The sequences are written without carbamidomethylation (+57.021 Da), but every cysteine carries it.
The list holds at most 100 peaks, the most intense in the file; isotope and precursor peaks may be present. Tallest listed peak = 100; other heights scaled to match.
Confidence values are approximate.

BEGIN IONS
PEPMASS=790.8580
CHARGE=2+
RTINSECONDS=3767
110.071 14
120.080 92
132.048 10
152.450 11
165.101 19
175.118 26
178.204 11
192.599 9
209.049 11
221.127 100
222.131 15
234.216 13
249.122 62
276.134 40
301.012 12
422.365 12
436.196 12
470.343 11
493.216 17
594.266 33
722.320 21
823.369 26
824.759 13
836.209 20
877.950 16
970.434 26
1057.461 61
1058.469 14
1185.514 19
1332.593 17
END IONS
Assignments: 175.118 is y1 | 436.196 is y3 | 493.216 is y4 | 594.266 is y5 | 722.320 is y6 | 823.369 is y7 | 970.434 is y8 | 1057.461 is y9 | 1185.514 is y10 | 1332.593 is y11 | 249.122 is b2 | 221.127 is a2 | 276.134 is FQ internal | 120.080 is immonium F | 222.131 is a2 M+1 | 1058.469 is y9 M+1
Interpretation: TFFQSFTQTGCTR - 0.99
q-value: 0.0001
Taxon: Nitrospira moscoviensis
Neutral mass: 1579.701 Da

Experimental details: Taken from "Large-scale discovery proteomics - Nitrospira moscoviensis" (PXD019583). Sample from Nitrospira moscoviensis. Conditions of this sample: run type: fraction series; strain: M-1; genome: NZ_CP011801.1; material: cells; medium: NOB mineral salts medium with nitrite; setting: membrane bioreactor, steady state; extract: soluble protein fraction, high pH reversed-phase fractionated; fraction: high pH fraction 7. enzyme=trypsin. The mass spectrometer was Q Exactive.